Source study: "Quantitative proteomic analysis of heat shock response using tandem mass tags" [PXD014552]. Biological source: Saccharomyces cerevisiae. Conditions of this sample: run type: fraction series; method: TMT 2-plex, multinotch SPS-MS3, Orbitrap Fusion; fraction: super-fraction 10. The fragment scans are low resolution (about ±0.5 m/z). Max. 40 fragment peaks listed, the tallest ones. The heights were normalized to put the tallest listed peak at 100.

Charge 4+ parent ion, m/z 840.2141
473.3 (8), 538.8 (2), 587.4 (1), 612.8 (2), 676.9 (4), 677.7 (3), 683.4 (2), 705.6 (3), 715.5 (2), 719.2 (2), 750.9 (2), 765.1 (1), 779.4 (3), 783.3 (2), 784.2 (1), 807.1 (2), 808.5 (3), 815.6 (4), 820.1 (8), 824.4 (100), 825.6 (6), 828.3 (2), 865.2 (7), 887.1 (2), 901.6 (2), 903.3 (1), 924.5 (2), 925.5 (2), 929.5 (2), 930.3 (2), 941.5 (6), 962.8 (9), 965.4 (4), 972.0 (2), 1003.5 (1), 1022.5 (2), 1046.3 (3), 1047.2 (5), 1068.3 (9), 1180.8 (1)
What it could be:
  (+229.16)-AGDK(+229.16)VFFEGFGDEAPM(+15.99)K(+229.16)QLNPK(+229.16): 99%
Monoisotopic mass: 3356.8250 Da; Precursor error: +0.7 ppm; Matched intensity: 24%; Cleavages seen: 7 of 21; Source protein: tRNA-aminoacylation cofactor ARC1 (ARC1, P46672); Residues: 302-323; Observed mass: 3356.827 Da; Order taken from the database: A1-F6, F10-D12, P15-K22
Matched peaks: [(473.3, "y2+ or b3+"), (538.8, "b6++"), (676.9, "b8++"), (683.4, "y4-NH3+"), (705.6, "b9++"), (715.5, "y8++"), (750.9, "y9++"), (815.6, "y10++"), (865.2, "b12++"), (962.8, "y19+++ or b20+++"), (1068.3, "y15++")]